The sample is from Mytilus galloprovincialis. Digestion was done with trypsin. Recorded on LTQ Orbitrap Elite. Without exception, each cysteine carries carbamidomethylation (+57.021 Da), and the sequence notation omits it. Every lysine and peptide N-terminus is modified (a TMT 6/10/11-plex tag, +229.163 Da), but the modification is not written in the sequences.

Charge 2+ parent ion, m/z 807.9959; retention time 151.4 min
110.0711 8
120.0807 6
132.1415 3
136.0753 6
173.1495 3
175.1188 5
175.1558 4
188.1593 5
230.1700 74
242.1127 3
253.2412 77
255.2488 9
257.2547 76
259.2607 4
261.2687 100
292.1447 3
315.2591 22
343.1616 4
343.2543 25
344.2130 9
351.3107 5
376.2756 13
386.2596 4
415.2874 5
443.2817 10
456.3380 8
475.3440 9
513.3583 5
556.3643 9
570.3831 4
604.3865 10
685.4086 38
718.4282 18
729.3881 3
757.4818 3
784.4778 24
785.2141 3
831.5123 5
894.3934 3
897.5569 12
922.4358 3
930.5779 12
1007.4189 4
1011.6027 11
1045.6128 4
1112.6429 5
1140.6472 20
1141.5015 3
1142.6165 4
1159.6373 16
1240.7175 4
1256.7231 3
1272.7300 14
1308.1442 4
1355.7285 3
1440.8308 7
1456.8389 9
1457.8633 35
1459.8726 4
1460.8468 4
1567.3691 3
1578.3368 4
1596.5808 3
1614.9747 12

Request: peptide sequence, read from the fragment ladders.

Neutral mass 1613.977 Da (precursor m/z 807.9959, 2+).

Reading the y ions from the C-terminus, with water plus a proton (19.018) as the start:
y1 376.2756: +357.2578 = K(+229.16)
y2 475.3440: +99.0684 = V
y3 604.3865: +129.0425 = E
y4 718.4282: +114.0417 = N
y5 831.5123: +113.0841 = L/I
y6 930.5779: +99.0656 = V
y7 1045.6128: +115.0349 = D
y ion 1272.7300: +227.1172 = possibly L/I + N, or Q + V (order not shown)
Subtracting the last y ion from MH+: 342.25 = L/I with the terminal +229.16

The b ladder begins at 1.007 (a proton) and is read from the N-terminus:
b1 343.2543: +342.2470 = L/I with the terminal +229.16
b2 456.3380: +113.0837 = L/I
b3 513.3583: +57.0203 = G
b4 570.3831: +57.0248 = G
b5 685.4086: +115.0255 = D
b6 784.4778: +99.0692 = V
b7 897.5569: +113.0791 = L/I
b8 1011.6027: +114.0458 = N
b9 1140.6472: +129.0445 = E
MH+ minus water minus the last b ion: 456.33 = possibly K(+229.16) + V (order not shown)

We match the spectrum to LLGGDVINEVK, calculated mass 1613.976 Da. The mass differences alone cannot distinguish L from I.

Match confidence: high
Peak labels:
whole tag 230.1700
a1 315.2591
internal-NEV 343.1616
b1 343.2543
y1 376.2756
b2 456.3380
y2 475.3440
b3 513.3583
b4 570.3831
y3 604.3865
b5 685.4086
y4 718.4282
b6 784.4778
y5 831.5123
b7 897.5569
y6 930.5779
b8 1011.6027
y7 1045.6128
b9 1140.6472
y9-NH3 1142.6165
y10 1272.7300
p 1614.9747